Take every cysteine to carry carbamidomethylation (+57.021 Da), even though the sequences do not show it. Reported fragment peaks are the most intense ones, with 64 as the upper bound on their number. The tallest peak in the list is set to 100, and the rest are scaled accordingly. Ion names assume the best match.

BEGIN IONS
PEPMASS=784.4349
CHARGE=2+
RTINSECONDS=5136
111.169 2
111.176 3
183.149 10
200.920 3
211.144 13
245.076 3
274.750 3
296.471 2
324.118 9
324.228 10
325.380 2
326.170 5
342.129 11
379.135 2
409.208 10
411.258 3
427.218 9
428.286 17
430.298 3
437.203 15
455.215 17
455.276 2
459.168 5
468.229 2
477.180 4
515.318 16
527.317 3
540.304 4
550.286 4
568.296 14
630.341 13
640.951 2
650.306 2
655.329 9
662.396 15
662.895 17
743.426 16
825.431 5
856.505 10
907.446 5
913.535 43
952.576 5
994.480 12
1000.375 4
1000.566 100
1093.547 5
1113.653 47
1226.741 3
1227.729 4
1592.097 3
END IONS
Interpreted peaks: y_4 (428.286); y_5 +S (515.318); y_6 +D (630.341); y_7 +L (743.426); y_8 +L (856.505); y_9 +G (913.535); y_10 +S (1000.566); y_11 +L (1113.653); y_12 +L (1226.741); y_13++ +P (662.396); b_2 +ED (245.076); b_3 +P (342.129); b_4 +L (455.215); b_5 +L (568.296); b_6 +S (655.329); b_8 +GL (825.431); y_4-NH3 (411.258); b_3-H2O (324.118); b_4-H2O (437.203); b_5-H2O (550.286); a_4 (427.218); a_5 (540.304); PL-CO internal (183.149); PL internal (211.144); PLL internal (324.228); DPL internal (326.170); y_13++ isotope (662.895)
Likeliest peptide: EDPLLSGLLDSPALK, 99%
Mods: none | Calculated monoisotopic mass: 1566.8505 Da | Precursor mass error: +3.0 ppm | Backbone bonds with an ion: 10 of 14 | Taxon: Homo sapiens | Order not shown by the fragments: E1-D2, P12-K15

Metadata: Sample from Homo sapiens. Sample conditions: material: tracheal aspirate; clinical group: intubated premature infant with lung injury. Enzymatic digestion was performed using trypsin. Fragmentation was carried out by HCD, with Q Exactive as the instrument.